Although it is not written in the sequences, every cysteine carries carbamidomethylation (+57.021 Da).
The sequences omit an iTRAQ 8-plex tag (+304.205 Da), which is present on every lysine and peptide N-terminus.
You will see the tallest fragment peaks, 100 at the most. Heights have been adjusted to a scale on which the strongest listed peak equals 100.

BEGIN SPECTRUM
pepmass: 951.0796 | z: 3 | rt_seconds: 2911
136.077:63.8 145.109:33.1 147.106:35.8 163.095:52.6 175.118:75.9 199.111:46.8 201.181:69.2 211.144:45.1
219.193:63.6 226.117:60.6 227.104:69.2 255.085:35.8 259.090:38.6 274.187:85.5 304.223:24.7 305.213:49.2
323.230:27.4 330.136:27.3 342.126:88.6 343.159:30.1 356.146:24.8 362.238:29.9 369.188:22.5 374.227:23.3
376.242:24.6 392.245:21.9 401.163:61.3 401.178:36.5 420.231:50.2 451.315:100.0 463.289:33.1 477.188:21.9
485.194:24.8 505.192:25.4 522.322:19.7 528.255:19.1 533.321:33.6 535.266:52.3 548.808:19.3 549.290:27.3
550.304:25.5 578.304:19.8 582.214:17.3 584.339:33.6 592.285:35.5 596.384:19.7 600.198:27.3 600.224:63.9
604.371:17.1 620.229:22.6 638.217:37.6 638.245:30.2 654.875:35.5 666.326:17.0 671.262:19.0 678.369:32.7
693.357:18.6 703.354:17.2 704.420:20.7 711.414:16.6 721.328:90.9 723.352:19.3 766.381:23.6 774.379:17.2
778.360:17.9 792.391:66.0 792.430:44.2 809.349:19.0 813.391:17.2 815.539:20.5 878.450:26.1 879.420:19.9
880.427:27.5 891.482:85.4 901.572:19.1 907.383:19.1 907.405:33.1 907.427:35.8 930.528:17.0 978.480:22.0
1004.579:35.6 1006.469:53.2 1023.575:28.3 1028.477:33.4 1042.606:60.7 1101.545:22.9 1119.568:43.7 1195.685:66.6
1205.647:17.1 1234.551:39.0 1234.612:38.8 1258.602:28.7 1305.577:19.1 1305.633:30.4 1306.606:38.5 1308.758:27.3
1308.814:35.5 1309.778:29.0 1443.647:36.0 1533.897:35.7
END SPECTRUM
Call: DDGEWVLDAPEEEDIPVPEDYD [0.90]
Mods: only the fixed ones | Formula: C118[13C]7H179N26[15N]O49 | Theoretical neutral mass: 2850.2550 Da | Error: -13.3 ppm | Bond coverage: 10 of 21 | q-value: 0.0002 | Protein match: Phospholipase A1 (Ahy_A09g043092, A0A445BHJ1) | Location: 397-418 | Precursor neutral mass: 2850.217 Da
Ion assignments: 136.077 (imm Y), 305.213 (cleaved tag), 392.245 (a1), 420.231 (b1), 535.266 (b2), 592.285 (b3), 620.229 (y5-H2O), 638.217 (y5), 721.328 (b4), 879.420 (a5), 907.405 (b5), 978.480 (a6), 1006.469 (b6), 1101.545 (b7-H2O), 1119.568 (b7), 1234.612 (b8), 1305.633 (b9)

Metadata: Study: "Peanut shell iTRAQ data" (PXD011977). The material is from Arachis hypogaea. Sample conditions: run type: fraction series; material: shell; extract: high-pH reversed-phase peptide fraction; itraq channels: mixed treatment conditions. Proteolysis was carried out with trypsin. MS used: TripleTOF 5600.